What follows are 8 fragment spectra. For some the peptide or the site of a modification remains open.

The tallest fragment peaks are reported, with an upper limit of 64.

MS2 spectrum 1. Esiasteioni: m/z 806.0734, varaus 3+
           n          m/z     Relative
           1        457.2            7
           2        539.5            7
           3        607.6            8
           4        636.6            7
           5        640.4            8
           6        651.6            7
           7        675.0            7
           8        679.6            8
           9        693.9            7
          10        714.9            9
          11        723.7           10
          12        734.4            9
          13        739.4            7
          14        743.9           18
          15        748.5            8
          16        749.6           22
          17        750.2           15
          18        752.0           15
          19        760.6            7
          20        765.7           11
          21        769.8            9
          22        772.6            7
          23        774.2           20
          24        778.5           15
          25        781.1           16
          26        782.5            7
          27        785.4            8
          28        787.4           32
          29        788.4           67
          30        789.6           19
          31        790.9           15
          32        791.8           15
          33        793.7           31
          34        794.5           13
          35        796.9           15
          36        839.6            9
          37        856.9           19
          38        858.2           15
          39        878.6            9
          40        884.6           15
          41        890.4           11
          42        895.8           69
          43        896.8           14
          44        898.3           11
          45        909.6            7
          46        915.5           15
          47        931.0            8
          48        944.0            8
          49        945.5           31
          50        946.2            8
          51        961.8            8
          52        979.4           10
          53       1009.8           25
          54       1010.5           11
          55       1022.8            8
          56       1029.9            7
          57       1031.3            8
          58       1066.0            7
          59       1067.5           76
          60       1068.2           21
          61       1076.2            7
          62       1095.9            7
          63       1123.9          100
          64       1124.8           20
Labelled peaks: none
Ranking: none found

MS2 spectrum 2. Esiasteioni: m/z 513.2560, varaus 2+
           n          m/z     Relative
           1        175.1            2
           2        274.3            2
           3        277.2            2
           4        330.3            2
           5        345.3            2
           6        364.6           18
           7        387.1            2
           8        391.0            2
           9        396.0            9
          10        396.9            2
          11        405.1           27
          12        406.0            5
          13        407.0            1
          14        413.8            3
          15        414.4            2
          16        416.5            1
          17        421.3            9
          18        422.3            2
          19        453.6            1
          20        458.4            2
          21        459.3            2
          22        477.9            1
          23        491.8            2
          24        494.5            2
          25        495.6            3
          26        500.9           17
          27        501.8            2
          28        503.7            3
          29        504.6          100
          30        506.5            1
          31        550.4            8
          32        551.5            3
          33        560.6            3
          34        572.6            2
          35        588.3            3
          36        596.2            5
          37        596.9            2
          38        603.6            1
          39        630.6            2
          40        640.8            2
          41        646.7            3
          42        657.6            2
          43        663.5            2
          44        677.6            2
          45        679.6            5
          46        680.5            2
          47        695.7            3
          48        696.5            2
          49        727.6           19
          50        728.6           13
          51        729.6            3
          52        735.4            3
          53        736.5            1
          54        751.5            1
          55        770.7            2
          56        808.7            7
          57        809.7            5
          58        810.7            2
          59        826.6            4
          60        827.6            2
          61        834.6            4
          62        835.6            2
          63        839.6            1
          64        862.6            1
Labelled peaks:
421.3  y3
550.4  y4
679.6  y5
826.6  y6
413.8  y6(2+)
808.7  y6-H2O
405.1  y6-H2O(2+)
459.3  b4-NH3
588.3  b5-NH3
735.4  b6-NH3
834.6  b7-NH3
504.6  precursor-H2O(2+)
422.3  y3 M+1
551.5  y4 M+1
680.5  y5 M+1
736.5  b6-NH3 M+1
827.6  y6 M+1
835.6  b7-NH3 M+1
Ranking:
1) QAFEEFVR, very likely, 95%

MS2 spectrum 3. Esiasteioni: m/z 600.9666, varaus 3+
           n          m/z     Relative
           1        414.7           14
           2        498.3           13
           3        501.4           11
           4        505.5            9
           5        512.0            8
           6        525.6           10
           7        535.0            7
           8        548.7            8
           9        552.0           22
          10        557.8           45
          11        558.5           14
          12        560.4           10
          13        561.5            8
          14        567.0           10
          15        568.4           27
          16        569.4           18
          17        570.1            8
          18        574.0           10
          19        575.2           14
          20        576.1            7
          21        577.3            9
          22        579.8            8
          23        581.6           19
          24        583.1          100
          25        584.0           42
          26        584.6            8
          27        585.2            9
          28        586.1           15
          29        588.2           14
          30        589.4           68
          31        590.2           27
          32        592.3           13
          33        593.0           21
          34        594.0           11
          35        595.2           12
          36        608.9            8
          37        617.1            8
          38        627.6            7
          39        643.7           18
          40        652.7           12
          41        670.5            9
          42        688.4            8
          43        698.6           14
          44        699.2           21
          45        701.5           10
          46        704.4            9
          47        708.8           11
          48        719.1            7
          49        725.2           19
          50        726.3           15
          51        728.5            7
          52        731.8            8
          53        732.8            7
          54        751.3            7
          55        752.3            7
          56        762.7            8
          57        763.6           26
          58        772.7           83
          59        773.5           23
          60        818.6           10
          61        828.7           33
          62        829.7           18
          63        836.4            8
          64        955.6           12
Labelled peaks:
501.4  y4
828.7  y7
557.8  y10(2+)
772.7  y14(2+)
836.4  y15(2+)
688.4  b6
498.3  b4-H2O
763.6  b14(2+) or y14-H2O(2+)
595.2  precursor-H2O(3+)
829.7  y7 M+1
Ranking:
1) EKEEATPSTPTEKPEK, very likely, 90%

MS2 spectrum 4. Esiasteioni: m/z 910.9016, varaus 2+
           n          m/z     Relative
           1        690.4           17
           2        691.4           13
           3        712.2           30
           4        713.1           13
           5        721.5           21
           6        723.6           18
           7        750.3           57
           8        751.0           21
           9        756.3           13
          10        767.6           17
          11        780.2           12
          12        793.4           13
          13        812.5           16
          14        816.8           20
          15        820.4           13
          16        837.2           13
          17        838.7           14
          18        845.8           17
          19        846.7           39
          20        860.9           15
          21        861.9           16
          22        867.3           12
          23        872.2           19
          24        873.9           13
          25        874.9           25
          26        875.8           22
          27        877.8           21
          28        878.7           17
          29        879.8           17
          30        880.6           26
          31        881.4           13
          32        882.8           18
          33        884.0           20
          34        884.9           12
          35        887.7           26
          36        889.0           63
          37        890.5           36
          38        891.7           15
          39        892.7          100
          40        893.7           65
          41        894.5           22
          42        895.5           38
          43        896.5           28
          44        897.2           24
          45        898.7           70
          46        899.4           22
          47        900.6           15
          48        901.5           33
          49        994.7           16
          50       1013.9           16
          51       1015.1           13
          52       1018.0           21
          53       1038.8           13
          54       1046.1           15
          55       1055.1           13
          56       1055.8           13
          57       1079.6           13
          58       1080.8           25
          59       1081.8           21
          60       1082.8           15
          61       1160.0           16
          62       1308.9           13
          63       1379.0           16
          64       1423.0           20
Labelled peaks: none
Ranking: unassigned

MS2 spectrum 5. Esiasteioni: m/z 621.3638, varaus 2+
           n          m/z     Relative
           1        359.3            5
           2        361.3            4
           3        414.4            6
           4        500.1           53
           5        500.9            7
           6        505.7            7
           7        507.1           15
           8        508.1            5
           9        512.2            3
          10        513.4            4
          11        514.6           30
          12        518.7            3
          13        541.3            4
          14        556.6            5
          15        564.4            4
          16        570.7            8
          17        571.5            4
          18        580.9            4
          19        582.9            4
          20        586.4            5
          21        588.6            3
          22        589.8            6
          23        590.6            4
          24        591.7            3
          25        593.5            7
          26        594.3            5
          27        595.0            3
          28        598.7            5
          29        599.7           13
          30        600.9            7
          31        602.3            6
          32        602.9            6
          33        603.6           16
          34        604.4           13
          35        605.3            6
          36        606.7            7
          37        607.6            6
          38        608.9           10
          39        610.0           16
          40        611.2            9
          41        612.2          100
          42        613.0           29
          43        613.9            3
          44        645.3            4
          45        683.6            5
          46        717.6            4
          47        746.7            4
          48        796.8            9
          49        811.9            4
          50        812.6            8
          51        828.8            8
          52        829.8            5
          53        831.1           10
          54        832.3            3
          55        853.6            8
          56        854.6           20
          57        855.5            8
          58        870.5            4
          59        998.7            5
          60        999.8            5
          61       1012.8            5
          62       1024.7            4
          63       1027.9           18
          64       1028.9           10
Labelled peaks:
414.4  y4
570.7  y5
683.6  y6
812.6  y7
1027.9  y10
514.6  y10(2+)
828.8  b8
612.2  precursor-H2O(2+)
571.5  y5 M+1
829.8  b8 M+1
1028.9  y10 M+1
Ranking:
1) TLGGTEIRPGLK, toss-up, 45%
2) other, toss-up, 55%

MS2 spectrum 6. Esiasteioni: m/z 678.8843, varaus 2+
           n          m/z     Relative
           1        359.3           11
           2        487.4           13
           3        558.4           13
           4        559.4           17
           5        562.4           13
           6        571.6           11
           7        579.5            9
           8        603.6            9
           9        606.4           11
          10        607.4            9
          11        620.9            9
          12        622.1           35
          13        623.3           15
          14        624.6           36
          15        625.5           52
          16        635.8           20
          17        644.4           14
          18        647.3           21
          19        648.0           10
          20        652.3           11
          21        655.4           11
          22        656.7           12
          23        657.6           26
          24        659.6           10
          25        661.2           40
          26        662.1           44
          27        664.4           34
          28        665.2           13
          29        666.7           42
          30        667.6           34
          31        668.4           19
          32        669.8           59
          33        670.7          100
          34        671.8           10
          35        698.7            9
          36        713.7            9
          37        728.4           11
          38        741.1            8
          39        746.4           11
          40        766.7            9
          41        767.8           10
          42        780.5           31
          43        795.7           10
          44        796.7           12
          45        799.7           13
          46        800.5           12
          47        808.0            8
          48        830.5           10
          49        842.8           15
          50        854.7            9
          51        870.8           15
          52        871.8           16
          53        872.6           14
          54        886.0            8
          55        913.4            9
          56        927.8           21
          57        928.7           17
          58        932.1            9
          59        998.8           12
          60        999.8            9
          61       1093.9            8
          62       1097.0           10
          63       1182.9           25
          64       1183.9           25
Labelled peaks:
359.3  y3
487.4  y4
927.8  y8
870.8  b9
998.8  b10
1182.9  b12
558.4  b6 or y5
799.7  y7 or b8
669.8  precursor-H2O(2+)
999.8  b10 M+1
Ranking:
1) ASSAIQQLAQAIR, toss-up, 45%
2) other, toss-up, 55%

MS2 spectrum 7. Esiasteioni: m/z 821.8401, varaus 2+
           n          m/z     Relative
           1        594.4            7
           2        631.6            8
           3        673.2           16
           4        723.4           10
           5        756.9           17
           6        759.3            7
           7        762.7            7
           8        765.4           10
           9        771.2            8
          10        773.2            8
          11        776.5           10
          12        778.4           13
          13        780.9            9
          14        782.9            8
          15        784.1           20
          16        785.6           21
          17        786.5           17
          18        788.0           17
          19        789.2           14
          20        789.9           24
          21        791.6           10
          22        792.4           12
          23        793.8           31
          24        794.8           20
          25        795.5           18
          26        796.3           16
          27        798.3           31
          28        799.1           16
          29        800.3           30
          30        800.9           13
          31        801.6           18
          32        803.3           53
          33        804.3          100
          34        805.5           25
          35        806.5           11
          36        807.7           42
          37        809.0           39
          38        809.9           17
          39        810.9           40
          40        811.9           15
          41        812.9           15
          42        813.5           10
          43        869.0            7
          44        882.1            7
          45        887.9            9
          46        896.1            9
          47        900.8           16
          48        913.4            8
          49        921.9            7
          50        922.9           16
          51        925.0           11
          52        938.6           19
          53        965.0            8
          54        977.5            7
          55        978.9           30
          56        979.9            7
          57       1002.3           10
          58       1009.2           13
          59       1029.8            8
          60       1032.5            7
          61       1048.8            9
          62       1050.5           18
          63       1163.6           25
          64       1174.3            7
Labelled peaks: none
Ranking: no confident match

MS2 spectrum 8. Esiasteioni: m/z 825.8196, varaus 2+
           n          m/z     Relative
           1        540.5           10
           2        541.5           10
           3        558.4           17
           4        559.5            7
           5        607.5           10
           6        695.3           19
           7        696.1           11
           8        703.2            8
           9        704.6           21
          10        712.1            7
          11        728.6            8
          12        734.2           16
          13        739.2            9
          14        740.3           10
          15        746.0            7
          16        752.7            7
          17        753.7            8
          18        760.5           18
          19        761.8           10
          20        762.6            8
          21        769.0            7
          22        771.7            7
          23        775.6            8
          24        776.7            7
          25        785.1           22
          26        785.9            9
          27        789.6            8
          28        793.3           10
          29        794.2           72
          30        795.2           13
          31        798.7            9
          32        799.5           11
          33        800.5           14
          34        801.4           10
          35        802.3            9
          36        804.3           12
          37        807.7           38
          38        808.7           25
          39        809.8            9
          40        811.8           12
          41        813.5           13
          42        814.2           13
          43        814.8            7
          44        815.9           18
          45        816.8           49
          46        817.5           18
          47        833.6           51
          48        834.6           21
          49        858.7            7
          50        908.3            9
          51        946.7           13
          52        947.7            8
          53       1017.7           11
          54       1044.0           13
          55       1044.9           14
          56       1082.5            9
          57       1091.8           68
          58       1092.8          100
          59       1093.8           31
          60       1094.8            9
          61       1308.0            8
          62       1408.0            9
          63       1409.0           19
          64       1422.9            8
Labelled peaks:
740.3  y5
712.1  y10(2+)
760.5  y11(2+)
816.8  precursor-H2O(2+)
Ranking:
1) MPM(ox)EENYWEM(ox)MK, toss-up, 45%
2) MPM(ox)EENYWEMM(ox)K, toss-up, 40%
3) other, long shot, 15%
The doubt is over which residue is modified.

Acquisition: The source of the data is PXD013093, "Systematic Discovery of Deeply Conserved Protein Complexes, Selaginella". The specimen is from Selaginella moellendorffii. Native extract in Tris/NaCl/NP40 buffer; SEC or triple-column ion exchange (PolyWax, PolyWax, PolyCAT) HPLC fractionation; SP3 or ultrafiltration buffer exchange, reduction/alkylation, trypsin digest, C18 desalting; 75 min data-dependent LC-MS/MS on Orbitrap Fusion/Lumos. Proteolysis was carried out with trypsin. The instrument was Orbitrap Fusion Lumos. Fragments were measured at unit resolution, so match them within 0.5 m/z.